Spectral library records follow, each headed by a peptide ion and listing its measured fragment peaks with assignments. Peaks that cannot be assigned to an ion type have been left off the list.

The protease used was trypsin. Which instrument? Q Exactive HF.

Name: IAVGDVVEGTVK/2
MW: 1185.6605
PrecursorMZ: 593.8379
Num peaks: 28
84.045 5 Imm-E-H2O
84.081 8 Imm-K-NH3
86.097 100 Imm-L/I
102.055 6 Imm-E
129.102 18 y1-H2O
130.086 6 y1-NH3
143.118 10 internal AV-CO
147.113 10 y1
157.097 5 internal VG
157.134 31 a2
171.112 6 internal AV
173.128 4 internal TV-CO
183.113 2 internal TV-H2O
185.128 42 b2
187.072 2 internal EG
201.123 5 internal TV
228.134 7 internal AVG
272.123 8 internal VGD
284.198 2 b3
347.228 2 y3
371.194 4 internal VGDV
404.250 10 y4
533.294 8 y5
632.356 11 y6
731.436 7 y7
846.451 8 y8
903.475 26 y9
1002.549 13 y10
Chance of being right: 0.99

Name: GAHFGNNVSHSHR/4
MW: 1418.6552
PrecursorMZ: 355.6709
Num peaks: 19
101.072 6 a2
110.072 100 Imm-H
120.081 51 Imm-F
175.119 44 y1
200.108 6 y3++
209.103 16 internal AH
225.098 25 internal SH
248.114 5 b3-H2O
259.633 5 y4-H2O++
266.125 20 b3
268.637 30 y4++
303.145 5 y5-H2O++
312.151 41 y5++
361.688 6 y6++
381.196 4 y3-H2O
399.210 49 y3
470.214 8 b5
536.271 6 y4
623.300 8 y5
Chance of being right: 0.99